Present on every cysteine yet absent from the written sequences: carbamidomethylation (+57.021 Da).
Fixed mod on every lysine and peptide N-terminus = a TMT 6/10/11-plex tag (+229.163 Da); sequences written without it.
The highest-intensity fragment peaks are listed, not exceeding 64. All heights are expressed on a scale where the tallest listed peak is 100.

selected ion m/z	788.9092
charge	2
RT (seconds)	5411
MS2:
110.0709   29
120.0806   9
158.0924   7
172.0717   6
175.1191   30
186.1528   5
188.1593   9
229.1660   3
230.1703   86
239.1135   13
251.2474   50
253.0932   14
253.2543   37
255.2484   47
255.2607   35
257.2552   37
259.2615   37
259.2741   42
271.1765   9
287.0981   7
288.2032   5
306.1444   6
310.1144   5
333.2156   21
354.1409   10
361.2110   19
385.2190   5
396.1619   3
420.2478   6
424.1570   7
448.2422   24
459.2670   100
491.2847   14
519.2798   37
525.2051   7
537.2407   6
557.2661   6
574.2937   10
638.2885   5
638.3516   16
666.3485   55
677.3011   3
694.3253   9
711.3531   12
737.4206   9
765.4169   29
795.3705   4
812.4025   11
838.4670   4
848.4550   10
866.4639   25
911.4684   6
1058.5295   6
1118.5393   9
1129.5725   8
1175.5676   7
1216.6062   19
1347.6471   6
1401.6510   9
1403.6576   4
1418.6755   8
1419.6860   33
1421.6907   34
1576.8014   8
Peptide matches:
- MSAFVTHDGNLR, near certain, 99%
Calculated monoisotopic mass: 1575.8031 Da | Error: +0.5 ppm | Bonds covered: 11 of 11 | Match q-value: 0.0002
Labelled peaks: imm. H at 110.0709 | imm. F at 120.0806 | y1-NH3 at 158.0924 | internal GN at 172.0717 | y1 at 175.1191 | whole tag at 230.1703 | internal TH at 239.1135 | internal HD at 253.0932 | y2-NH3 at 271.1765 | internal DGN at 287.0981 | y2 at 288.2032 | internal SAF at 306.1444 | internal HDG at 310.1144 | a1 at 333.2156 | internal THD at 354.1409 | b1 at 361.2110 | y3-NH3 at 385.2190 | a2 at 420.2478 | internal HDGN at 424.1570 | b2 at 448.2422 | y4 at 459.2670 | a3 at 491.2847 | b3 at 519.2798 | y5-NH3 at 557.2661 | y5 at 574.2937 | a4 at 638.3516 | b4 at 666.3485 | y6-NH3 at 694.3253 | y6 at 711.3531 | a5 at 737.4206 | b5 at 765.4169 | y7-NH3 at 795.3705 | y7 at 812.4025 | a6 at 838.4670 | b6-H2O at 848.4550 | b6 at 866.4639 | y8 at 911.4684 | y9 at 1058.5295 | b8 at 1118.5393 | y10 at 1129.5725 | b9 at 1175.5676 | y11 at 1216.6062 | parent at 1576.8014

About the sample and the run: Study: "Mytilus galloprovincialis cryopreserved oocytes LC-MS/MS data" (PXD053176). The sample material stems from Mytilus galloprovincialis. The sample: material: oocytes; multiplexed conditions: seawater control, DMSO 1.5 M, ethylene glycol 1.5 M, each cryoprotectant with flash freezing or monitored slow freezing; fraction: 6. Enzyme used for proteolysis: trypsin. Instrument: LTQ Orbitrap Elite.